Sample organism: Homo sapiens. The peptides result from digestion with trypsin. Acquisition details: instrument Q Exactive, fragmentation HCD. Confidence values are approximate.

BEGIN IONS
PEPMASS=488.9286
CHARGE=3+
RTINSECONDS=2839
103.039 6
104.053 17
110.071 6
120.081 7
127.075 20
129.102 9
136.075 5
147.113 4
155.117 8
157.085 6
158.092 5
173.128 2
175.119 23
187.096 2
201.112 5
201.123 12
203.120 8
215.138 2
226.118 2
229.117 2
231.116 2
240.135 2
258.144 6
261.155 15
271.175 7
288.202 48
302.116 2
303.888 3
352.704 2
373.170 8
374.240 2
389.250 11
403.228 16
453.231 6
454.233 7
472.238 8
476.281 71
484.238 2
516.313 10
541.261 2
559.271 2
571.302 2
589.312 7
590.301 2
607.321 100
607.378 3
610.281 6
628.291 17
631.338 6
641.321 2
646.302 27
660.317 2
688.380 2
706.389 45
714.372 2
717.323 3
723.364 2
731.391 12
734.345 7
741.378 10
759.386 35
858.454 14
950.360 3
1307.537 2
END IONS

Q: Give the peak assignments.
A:
imm M	104.053
y1-NH3	158.092
internal-SI-CO	173.128
y1	175.119
internal-SI	201.123
internal-VM-CO	203.120
internal-TL	215.138
internal-VM	231.116
b2-H2O	240.135
b2	258.144
y2-NH3	271.175
y2	288.202
b3	373.170
y3	389.250
b4-H2O	454.233
b4	472.238
y4	476.281
b5-H2O	541.261
b5	559.271
y5-H2O	589.312
y5	607.321
b6-H2O	628.291
b6	646.302
y6-H2O	688.380
y6	706.389
a7	731.391
b7-H2O	741.378
b7	759.386
b8	858.454

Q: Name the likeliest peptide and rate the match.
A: KEDVSSIVMSTLR
Confidence: almost certain, 99%

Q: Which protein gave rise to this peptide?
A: Nesprin-1 (SYNE1, Q8NF91), residues 7093 to 7105.